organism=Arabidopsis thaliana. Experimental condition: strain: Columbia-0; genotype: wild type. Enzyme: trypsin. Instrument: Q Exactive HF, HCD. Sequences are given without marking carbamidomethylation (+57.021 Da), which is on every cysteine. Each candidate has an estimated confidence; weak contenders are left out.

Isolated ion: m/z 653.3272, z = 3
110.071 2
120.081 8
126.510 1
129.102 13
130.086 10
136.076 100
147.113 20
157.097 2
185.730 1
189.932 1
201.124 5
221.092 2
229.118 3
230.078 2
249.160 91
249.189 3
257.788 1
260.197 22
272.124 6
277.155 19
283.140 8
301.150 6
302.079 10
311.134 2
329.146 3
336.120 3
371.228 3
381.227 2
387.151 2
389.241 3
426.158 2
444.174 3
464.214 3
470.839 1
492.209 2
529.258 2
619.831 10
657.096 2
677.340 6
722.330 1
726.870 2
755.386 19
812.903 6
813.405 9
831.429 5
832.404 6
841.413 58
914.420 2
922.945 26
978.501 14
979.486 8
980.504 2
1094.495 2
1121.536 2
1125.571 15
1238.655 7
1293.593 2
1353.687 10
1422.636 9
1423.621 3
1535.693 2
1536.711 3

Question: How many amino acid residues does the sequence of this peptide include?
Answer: Residue count: 17.

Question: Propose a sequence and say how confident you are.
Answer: IYGDGVDLFFNRGDEIK
Conf.: high

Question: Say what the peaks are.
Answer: 147.113: y1 | 260.197: y2 | 389.241: y3 | 831.429: y7 | 978.501: y8 | 1125.571: y9 | 1238.655: y10 | 619.831: y10(2+) | 1353.687: y11 | 677.340: y11(2+) | 755.386: y13(2+) | 812.903: y14(2+) | 841.413: y15(2+) | 922.945: y16(2+) | 277.155: b2 | 129.102: y1-H2O | 130.086: y1-NH3 | 371.228: y3-H2O | 832.404: y15-H2O(2+) | 249.160: a2 | 979.486: precursor(2+) | 157.097: internal-GV | 201.124: internal-DL-CO | 221.092: internal-YG | 229.118: internal-DL | 230.078: internal-GDG | 272.124: internal-DGV | 329.146: internal-GDGV | 336.120: internal-YGD | 387.151: internal-DGVD | 120.081: imm(F) | 136.076: imm(Y) | 813.405: y14(2+) iso1